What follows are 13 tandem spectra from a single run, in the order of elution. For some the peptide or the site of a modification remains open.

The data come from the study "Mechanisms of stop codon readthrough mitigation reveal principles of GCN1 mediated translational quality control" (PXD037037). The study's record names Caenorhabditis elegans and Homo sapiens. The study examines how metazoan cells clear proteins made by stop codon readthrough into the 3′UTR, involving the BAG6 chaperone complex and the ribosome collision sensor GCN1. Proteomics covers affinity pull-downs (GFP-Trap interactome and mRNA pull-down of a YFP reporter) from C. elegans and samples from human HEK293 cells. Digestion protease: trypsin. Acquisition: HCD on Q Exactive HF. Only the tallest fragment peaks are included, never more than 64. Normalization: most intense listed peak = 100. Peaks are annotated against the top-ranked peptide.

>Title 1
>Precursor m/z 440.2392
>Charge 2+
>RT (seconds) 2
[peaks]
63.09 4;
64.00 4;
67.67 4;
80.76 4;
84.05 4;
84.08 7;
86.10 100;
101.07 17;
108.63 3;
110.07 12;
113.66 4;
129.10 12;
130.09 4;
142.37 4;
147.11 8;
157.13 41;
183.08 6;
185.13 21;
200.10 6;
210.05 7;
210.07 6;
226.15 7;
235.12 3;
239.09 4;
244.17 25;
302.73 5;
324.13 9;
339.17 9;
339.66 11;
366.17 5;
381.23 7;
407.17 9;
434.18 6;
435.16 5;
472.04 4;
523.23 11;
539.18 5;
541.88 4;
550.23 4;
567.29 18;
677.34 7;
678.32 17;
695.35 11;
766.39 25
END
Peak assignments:
147.11  y1
244.17  y2
381.23  y3
567.29  y5
695.35  y6
766.39  y7
185.13  b2
129.10  y1-H2O
130.09  y1-NH3
226.15  y2-H2O
677.34  y6-H2O
678.32  y6-NH3
339.17  y6-H2O^2
339.66  y6-NH3^2
157.13  a2
200.10  int(AQ)
235.12  int(HP)
324.13  int(GEH)
84.05  imm E-H2O
84.08  imm K-NH3
86.10  imm L/I
101.07  imm Q
110.07  imm H
Likeliest peptide: IAQGEHPK
Reliability: secure
Calculated mass: 878.4610 Da; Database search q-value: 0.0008; Source protein: Dolichyl-diphosphooligosaccharide--protein glycosyltransferase subunit stt-3 (stt-3, P46975); Location: 624-631; Neutral mass: 878.464 Da; Residues the ladder does not order: G4-E5

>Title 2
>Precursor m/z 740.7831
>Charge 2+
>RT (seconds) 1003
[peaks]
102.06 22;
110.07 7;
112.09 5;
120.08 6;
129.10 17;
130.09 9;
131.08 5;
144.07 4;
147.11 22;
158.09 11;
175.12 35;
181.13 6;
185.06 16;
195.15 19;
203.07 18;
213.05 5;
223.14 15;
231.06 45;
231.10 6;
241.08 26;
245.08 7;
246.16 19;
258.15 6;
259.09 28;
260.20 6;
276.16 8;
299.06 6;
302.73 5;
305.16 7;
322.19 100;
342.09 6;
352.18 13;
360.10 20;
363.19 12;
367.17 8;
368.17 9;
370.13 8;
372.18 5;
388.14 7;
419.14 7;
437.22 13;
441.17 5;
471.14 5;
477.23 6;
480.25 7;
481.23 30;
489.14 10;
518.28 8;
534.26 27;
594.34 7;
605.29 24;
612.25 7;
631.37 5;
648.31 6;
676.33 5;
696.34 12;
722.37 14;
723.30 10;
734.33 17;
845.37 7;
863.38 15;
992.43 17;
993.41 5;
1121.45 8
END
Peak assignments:
147.11  y1
276.16  y2
363.19  y3
477.23  y4
534.26  y5
605.29  y6
734.33  y7
863.38  y8
992.43  y9
1121.45  y10
231.06  b2
360.10  b3
489.14  b4
129.10  y1-H2O
130.09  y1-NH3
258.15  y2-H2O
845.37  y8-H2O
213.05  b2-H2O
342.09  b3-H2O
471.14  b4-H2O
203.07  a2
370.13  int(EEE-H2O)
388.14  int(EEE)
102.06  imm E
Likeliest peptide: DDEEEEEAGNSEK
Reliability: secure
Calculated mass: 1479.5485 Da; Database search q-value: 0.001; Source protein: Ribosome biogenesis protein NOP53 (Y39B6A.33, Q9NEU5); Location: 253-265; Neutral mass: 1479.552 Da; Residues the ladder does not order: none

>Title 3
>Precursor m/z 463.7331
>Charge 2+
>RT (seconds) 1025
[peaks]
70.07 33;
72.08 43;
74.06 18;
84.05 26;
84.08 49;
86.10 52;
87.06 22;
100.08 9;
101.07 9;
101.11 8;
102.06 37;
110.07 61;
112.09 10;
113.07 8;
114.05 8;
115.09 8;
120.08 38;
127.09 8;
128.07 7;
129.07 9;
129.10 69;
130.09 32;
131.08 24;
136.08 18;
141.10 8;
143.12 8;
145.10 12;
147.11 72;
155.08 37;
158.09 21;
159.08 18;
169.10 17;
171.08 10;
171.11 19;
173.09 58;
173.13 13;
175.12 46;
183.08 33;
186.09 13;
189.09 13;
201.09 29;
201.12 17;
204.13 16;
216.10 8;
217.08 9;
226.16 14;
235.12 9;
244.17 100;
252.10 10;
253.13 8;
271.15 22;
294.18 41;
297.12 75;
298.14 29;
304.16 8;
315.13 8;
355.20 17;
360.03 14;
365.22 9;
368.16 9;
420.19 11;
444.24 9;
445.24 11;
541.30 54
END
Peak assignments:
147.11  y1
244.17  y2
444.24  y4
541.30  y5
271.15  y5^2
201.09  b2
315.13  b3
129.10  y1-H2O
130.09  y1-NH3
226.16  y2-H2O
355.20  y3-H2O
183.08  b2-H2O
297.12  b3-H2O
368.16  b4-H2O
102.06  a1
173.09  a2
298.14  int(PAE)
70.07  imm P
84.05  imm E-H2O
84.08  imm K-NH3
87.06  imm N
101.11  imm K
Likeliest peptide: EANAPAEPK
Reliability: secure
Calculated mass: 925.4505 Da; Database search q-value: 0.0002; Source protein: Neuronal immunoglobulin domain-containing protein rig-3 (rig-3, Q18806); Location: 344-352; Neutral mass: 925.452 Da; Residues the ladder does not order: E1-A2, A6-E7

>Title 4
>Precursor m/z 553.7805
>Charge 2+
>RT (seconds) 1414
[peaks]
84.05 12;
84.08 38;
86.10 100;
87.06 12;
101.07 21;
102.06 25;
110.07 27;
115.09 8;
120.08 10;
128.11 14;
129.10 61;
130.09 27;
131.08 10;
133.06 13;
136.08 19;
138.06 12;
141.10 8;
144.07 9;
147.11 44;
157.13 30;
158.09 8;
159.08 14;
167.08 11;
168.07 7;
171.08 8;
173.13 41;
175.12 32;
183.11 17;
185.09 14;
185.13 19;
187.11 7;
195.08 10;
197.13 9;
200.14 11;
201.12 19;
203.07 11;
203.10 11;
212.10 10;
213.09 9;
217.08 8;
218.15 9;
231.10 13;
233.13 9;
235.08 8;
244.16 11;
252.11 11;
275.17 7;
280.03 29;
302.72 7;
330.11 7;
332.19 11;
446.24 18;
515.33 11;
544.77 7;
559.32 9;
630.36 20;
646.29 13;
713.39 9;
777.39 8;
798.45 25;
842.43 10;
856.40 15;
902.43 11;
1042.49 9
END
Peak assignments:
147.11  y1
275.17  y2
332.19  y3
446.24  y4
559.32  y5
630.36  y6
777.39  y7
201.12  b2
129.10  y1-H2O
130.09  y1-NH3
713.39  y7-CH4SO
842.43  y8-CH4SO
183.11  b2-H2O
173.13  a2
544.77  p-H2O^2
84.05  imm E-H2O
84.08  imm K-NH3
86.10  imm L/I
87.06  imm N
101.07  imm Q
102.06  imm E
Likeliest peptide: VTEM(+15.99)AINGQK
Reliability: secure
Calculated mass: 1105.5438 Da; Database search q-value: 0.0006; Source protein: Serine palmitoyltransferase 1 (sptl-1, P91079); Location: 354-363; Neutral mass: 1105.546 Da; Residues the ladder does not order: V1-T2

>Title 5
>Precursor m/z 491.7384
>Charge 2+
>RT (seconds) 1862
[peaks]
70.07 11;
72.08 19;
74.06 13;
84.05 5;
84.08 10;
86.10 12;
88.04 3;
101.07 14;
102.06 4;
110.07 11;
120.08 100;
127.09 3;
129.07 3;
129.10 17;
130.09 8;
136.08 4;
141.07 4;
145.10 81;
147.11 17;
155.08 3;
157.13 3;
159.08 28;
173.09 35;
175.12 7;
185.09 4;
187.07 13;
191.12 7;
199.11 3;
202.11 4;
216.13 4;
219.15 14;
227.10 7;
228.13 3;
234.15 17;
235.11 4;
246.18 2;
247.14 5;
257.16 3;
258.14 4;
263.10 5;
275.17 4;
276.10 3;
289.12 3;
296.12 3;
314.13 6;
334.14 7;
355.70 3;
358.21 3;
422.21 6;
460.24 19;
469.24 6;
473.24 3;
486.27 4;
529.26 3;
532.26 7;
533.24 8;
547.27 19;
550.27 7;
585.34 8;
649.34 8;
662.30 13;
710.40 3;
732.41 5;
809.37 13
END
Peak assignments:
147.11  y1
275.17  y2
422.21  y3
550.27  y4
649.34  y5
187.07  b2
334.14  b3
129.10  y1-H2O
130.09  y1-NH3
257.16  y2-H2O
258.14  y2-NH3
358.21  y3-CH4SO
486.27  y4-CH4SO
532.26  y4-H2O
533.24  y4-NH3
585.34  y5-CH4SO
732.41  y6-CH4SO
88.04  a1
159.08  a2
72.08  imm V
84.05  imm Q-NH3
84.08  imm K-NH3
101.07  imm Q
120.08  imm F
Likeliest peptide: DAFVQM(+15.99)QK
Reliability: secure
Calculated mass: 981.4590 Da; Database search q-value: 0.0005; Source protein: Putative serine protease F56F10.1 (F56F10.1, P90893); Location: 239-246; Neutral mass: 981.462 Da; Residues the ladder does not order: D1-A2

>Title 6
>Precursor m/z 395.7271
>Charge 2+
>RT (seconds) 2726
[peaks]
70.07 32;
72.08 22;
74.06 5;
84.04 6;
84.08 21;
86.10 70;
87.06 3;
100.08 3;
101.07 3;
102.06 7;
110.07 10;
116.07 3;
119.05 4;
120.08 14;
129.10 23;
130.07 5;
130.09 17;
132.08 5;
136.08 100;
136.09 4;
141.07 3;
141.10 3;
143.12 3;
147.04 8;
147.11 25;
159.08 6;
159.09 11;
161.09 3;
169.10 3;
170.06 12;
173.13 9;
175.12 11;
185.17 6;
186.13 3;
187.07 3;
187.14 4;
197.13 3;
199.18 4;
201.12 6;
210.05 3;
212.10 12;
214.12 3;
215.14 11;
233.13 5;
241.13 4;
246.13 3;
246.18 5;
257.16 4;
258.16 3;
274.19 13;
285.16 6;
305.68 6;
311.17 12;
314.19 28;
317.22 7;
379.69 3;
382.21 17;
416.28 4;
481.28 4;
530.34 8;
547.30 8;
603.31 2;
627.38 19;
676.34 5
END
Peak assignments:
147.11  y1
246.18  y2
317.22  y3
416.28  y4
530.34  y5
627.38  y6
314.19  y6^2
129.10  y1-H2O
130.09  y1-NH3
305.68  y6-NH3^2
233.13  a2
186.13  int(NV-CO)
212.10  int(PN)
214.12  int(NV)
285.16  int(NVA)
311.17  int(PNV)
382.21  int(PNVA)
481.28  int(PNVAV)
70.07  imm P
72.08  imm V
84.08  imm K-NH3
87.06  imm N
136.08  imm Y
Likeliest peptide: YPNVAVK
Reliability: secure
Calculated mass: 789.4385 Da; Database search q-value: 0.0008; Source protein: Toxin (C04H5.7, A5Z2V2); Location: 85-91; Neutral mass: 789.440 Da; Residues the ladder does not order: none

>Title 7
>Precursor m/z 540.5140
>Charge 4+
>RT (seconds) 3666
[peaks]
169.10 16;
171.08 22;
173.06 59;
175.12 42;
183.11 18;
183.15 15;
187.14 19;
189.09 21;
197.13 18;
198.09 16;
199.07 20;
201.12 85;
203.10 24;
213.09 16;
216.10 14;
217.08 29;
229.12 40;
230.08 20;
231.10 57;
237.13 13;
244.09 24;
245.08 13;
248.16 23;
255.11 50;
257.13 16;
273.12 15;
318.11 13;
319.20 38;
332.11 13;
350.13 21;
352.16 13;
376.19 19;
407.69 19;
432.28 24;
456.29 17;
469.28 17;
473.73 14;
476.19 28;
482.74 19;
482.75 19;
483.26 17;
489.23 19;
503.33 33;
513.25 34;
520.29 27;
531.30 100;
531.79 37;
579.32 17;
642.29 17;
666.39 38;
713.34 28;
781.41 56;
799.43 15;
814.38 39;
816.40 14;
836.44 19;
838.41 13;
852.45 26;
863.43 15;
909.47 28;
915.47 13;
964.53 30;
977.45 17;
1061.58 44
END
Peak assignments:
175.12  y1
376.19  y3
513.25  y4
257.13  y4^2
642.29  y5
713.34  y6
814.38  y7
407.69  y7^2
977.45  y8
489.23  y8^2
169.10  b2
Likeliest peptide: APIRPDQEQFYTAEHSNR
Reliability: probable
Calculated mass: 2158.0192 Da; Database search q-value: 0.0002; Source protein: Uncharacterized protein (CELE_R07E5.7, Q21821); Location: 94-111; Neutral mass: 2158.027 Da; Residues the ladder does not order: A1-P2, I3-F10, S16-N17

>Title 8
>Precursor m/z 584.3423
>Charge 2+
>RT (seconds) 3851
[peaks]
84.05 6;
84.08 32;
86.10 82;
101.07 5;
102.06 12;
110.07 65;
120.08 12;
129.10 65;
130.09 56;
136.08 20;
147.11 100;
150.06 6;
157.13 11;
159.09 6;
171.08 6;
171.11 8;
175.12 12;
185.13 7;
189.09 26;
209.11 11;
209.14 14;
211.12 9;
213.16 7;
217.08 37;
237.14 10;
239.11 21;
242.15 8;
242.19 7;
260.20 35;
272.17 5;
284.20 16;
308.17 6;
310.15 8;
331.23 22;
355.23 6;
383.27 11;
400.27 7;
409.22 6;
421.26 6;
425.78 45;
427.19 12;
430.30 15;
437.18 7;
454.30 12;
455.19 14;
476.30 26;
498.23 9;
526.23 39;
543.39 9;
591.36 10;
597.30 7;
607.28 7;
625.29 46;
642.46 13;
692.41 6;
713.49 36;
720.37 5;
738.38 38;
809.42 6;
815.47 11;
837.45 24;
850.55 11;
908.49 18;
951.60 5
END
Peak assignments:
147.11  y1
260.20  y2
331.23  y3
430.30  y4
543.39  y5
642.46  y6
713.49  y7
850.55  y8
425.78  y8^2
951.60  y9
476.30  y9^2
217.08  b2
455.19  b4
526.23  b5
625.29  b6
738.38  b7
837.45  b8
908.49  b9
129.10  y1-H2O
130.09  y1-NH3
242.19  y2-H2O
437.18  b4-H2O
607.28  b6-H2O
720.37  b7-H2O
189.09  a2
427.19  a4
498.23  a5
597.30  a6
157.13  int(AL-CO)
171.11  int(AV)
185.13  int(AL)
209.11  int(HA)
211.12  int(TH-CO)
213.16  int(VI)
239.11  int(TH)
284.20  int(AVI)
308.17  int(HAV)
310.15  int(THA)
383.27  int(AVIV)
409.22  int(THAV)
421.26  int(HAVI)
84.05  imm E-H2O
84.08  imm K-NH3
86.10  imm L/I
102.06  imm E
110.07  imm H
Likeliest peptide: SETHAVIVALK
Reliability: secure
Calculated mass: 1166.6659 Da; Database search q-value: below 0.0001; Source protein: Proteasome subunit alpha type-1 (pas-6, O44156); Location: 40-50; Neutral mass: 1166.670 Da; Residues the ladder does not order: S1-E2

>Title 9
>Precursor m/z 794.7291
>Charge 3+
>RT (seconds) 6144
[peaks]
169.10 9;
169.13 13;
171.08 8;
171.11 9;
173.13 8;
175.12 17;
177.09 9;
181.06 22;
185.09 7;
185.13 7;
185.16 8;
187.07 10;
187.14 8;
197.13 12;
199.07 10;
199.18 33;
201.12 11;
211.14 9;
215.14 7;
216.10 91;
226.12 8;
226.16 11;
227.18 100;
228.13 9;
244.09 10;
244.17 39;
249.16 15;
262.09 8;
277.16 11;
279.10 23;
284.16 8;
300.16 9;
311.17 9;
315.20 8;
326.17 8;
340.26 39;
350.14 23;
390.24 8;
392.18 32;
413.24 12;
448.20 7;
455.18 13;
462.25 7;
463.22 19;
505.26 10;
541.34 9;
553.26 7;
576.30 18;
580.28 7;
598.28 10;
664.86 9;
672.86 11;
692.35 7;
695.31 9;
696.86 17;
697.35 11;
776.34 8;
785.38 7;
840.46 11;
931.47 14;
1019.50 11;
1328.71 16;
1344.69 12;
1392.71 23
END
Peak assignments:
244.17  y2
315.20  y3
931.47  y8
1392.71  y13
696.86  y13^2
216.10  b2
226.16  y2-H2O
1328.71  y13-CH4SO
664.86  y13-CH4SO^2
199.07  b2-NH3
311.17  b3-H2O
598.28  b6-H2O
228.13  int(IGG)
462.25  int(PIGGH)
Likeliest peptide: SQIGTENM(+15.99)IPIGGHPQM(+15.99)MIAPK
Reliability: outside chance
Runners-up: SQIGTENM(+15.99)IPIGGHPQMM(+15.99)IAPK [outside chance]
Localization is not certain.
Neutral mass: 2381.165 Da

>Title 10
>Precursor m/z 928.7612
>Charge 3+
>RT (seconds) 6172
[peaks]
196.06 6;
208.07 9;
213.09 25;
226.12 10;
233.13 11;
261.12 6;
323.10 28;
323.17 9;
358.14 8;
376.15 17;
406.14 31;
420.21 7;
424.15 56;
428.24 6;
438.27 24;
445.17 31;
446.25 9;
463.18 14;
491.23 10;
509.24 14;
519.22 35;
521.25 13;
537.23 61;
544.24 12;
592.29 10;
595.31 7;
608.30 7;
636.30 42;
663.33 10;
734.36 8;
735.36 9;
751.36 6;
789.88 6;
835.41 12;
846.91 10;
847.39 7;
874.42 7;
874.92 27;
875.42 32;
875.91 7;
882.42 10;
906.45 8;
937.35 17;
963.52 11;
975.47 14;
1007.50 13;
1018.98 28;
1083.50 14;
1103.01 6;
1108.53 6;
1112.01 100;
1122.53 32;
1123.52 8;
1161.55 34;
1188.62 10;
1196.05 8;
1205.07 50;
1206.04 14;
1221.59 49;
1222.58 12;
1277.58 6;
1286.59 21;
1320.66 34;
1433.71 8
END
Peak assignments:
446.25  y3
789.88  y17^2
846.91  y18^2
882.42  y19^2
975.47  y20^2
1018.98  y21^2
1083.50  y22^2
1112.01  y23^2
1161.55  y24^2
1205.07  y25^2
1286.59  y26^2
213.09  b2
376.15  b3
463.18  b4
428.24  y3-H2O
1108.53  y10-NH3
1221.59  y12-H2O
1222.58  y12-NH3
1103.01  y23-H2O^2
1196.05  y25-H2O^2
1277.58  y26-H2O^2
358.14  b3-H2O
445.17  b4-H2O
544.24  b5-H2O
233.13  int(PY-CO)
261.12  int(PY)
Likeliest peptide: DPYSVGESWANGAGGPGGPPPVSSDRDR
Reliability: probable
Calculated mass: 2783.2535 Da; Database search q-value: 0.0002; Source protein: RRM domain-containing protein (hrpf-1, Q9BIB7); Location: 390-417; Neutral mass: 2783.262 Da; Residues the ladder does not order: D1-P2, G12-D25, R26-R28

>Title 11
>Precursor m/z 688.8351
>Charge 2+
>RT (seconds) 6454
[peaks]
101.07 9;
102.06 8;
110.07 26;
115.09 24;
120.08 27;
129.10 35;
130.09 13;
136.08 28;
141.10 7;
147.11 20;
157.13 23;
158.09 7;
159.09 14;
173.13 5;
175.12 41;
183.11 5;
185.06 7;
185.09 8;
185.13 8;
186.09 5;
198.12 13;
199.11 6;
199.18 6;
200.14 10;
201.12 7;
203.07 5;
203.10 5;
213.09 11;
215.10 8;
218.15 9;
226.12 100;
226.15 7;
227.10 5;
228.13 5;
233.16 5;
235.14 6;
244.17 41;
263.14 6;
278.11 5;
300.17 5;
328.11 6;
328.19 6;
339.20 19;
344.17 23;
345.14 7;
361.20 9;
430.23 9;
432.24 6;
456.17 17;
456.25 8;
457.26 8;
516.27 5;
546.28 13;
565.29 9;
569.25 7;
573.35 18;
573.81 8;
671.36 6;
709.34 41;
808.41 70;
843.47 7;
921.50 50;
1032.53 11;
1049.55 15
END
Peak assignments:
175.12  y1
361.20  y2
432.24  y3
546.28  y4
709.34  y5
808.41  y6
921.50  y7
1049.55  y8
573.81  y9^2
328.11  b3
456.17  b4
569.25  b5
158.09  y1-NH3
344.17  y2-NH3
1032.53  y8-NH3
565.29  y9-NH3^2
203.07  a2
339.20  int(PQI)
101.07  imm Q
136.08  imm Y
159.09  imm W
Likeliest peptide: DDPQIVYNAWR
Reliability: secure
Calculated mass: 1375.6521 Da; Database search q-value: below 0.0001; Neutral mass: 1375.656 Da; Residues the ladder does not order: none

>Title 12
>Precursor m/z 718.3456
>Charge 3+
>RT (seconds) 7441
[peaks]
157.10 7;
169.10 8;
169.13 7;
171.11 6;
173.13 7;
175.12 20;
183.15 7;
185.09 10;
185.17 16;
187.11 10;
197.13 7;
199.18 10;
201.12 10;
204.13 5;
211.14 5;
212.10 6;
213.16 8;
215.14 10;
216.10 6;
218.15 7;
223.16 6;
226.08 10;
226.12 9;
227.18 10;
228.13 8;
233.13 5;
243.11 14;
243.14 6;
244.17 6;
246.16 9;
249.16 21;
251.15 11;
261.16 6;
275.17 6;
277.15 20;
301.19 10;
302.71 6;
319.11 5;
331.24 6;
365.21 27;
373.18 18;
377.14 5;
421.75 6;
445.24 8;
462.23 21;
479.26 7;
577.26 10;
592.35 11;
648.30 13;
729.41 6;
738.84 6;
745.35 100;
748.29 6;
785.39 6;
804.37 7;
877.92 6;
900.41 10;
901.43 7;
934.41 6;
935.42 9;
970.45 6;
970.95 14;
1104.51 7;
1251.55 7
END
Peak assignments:
175.12  y1
246.16  y2
462.23  y4
577.26  y5
648.30  y6
745.35  y7
373.18  y7^2
901.43  y9
277.15  b2
445.24  b4-H2O
249.16  a2
243.11  int(ANG)
377.14  int(FGGD)
Likeliest peptide: LYVSVFGGDEANGVPADSEAR
Reliability: probable
Calculated mass: 2152.0073 Da; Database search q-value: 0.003; Source protein: Alanine--tRNA ligase, cytoplasmic (aars-2, O01541); Location: 133-153; Neutral mass: 2152.015 Da; Residues the ladder does not order: L1-Y2, V3-N12, G13-V14, S18-E19

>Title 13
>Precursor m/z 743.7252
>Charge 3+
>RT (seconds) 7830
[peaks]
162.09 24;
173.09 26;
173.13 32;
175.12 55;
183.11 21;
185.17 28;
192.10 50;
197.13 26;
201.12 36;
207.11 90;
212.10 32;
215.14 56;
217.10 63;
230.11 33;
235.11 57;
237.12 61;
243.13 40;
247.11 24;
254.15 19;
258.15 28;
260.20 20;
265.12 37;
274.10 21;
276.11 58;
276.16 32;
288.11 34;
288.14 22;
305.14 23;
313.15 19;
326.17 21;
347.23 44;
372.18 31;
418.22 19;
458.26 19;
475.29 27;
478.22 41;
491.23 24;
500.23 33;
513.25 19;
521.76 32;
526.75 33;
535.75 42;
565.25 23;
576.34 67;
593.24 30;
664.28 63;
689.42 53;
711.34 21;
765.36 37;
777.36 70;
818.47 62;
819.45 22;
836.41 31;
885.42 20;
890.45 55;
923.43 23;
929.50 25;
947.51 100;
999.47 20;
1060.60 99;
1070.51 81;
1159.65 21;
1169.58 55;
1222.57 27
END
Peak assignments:
347.23  y3
475.29  y4
576.34  y5
689.42  y6
818.47  y7
947.51  y8
1060.60  y9
1159.65  y10
235.11  b2
885.42  b8
999.47  b9
500.23  b9^2
1070.51  b10
535.75  b10^2
1169.58  b11
458.26  y4-NH3
929.50  y8-H2O
217.10  b2-H2O
288.14  b3-H2O
491.23  b9-H2O^2
526.75  b10-H2O^2
207.11  a2
173.09  int(AT)
173.13  int(TV-CO)
183.11  int(TV-H2O)
197.13  int(LT-H2O)
201.12  int(TV)
212.10  int(TQ-H2O)
215.14  int(LT)
230.11  int(TQ)
243.13  int(IE)
372.18  int(IEE)
Likeliest peptide: FSATVNHQNAVIEELTQTVK
Reliability: secure
Calculated mass: 2228.1437 Da; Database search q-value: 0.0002; Source protein: Cilia- and flagella-associated protein 157 (CELE_Y45G5AM.7, Q95XJ5); Location: 292-311; Neutral mass: 2228.154 Da; Residues the ladder does not order: F1-S2, A3-Q8, T18-K20